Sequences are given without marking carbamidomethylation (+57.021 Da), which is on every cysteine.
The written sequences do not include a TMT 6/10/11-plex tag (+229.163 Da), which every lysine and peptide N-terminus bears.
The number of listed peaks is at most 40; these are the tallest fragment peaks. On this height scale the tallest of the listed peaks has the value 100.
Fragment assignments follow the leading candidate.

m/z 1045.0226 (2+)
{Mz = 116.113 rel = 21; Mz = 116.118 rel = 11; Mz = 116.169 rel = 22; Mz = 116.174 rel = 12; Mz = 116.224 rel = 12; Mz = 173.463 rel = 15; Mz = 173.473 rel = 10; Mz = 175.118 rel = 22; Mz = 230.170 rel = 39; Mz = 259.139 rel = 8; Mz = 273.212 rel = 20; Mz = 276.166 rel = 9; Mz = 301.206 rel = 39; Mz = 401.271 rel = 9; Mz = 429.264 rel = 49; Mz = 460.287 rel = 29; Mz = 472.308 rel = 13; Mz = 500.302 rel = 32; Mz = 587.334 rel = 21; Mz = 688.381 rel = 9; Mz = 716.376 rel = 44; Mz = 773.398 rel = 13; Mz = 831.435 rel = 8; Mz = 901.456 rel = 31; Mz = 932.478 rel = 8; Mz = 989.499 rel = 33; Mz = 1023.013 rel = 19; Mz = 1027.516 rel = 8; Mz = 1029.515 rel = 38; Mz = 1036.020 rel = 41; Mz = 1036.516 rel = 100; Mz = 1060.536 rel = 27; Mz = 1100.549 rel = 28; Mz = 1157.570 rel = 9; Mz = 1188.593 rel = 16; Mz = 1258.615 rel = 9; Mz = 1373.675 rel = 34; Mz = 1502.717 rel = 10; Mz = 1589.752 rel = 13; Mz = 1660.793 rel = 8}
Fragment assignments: 175.12 is y(1), 276.17 is y(2), 460.29 is y(4), 831.44 is y(7), 932.48 is y(8), 989.50 is y(9), 1060.54 is y(10), 1188.59 is y(11), 1373.68 is y(13), 1502.72 is y(14), 1589.75 is y(15), 1660.79 is y(16), 301.21 is b(1), 429.26 is b(2), 500.30 is b(3), 587.33 is b(4), 716.38 is b(5), 773.40 is b(6), 901.46 is b(7), 1029.52 is b(8), 1100.55 is b(9), 1157.57 is b(10), 1258.62 is b(11), 259.14 is y(2)-NH3, 273.21 is a(1), 401.27 is a(2), 472.31 is a(3), 688.38 is a(5), 1036.02 is p-H2O²⁺, 1036.52 is p-NH3²⁺, 230.17 is intact tag
Hits:
#1 AQASEGQQAGTQNEALTR	99%
Chemical formula: C81[13C]4H142N27[15N]O33; Theoretical neutral mass: 2088.0399 Da; Mass error: -4.4 ppm; Cleavages seen: 14 of 17; Precursor neutral mass: 2088.031 Da; Residues whose order the peaks leave open: Q12-E14, A15-L16

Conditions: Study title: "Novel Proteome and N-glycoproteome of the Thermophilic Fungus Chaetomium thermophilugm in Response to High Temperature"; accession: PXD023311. The specimen is from Thermochaetoides thermophila. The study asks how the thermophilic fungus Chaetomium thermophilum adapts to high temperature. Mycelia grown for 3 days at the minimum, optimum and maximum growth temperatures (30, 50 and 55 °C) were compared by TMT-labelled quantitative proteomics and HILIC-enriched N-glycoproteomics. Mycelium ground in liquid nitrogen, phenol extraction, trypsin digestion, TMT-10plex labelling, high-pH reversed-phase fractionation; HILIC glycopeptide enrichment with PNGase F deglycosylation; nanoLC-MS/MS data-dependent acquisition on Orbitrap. The sample: strain: CGMCC 3.17990; material: mycelium; medium: CCM medium; time: 3 days growth; temperature: 30, 50 and 55 °C mixed in one TMT set; fraction: 2. Enzymatic digestion was performed using trypsin. Peptides were fragmented with HCD and the spectra were recorded on Q Exactive Plus.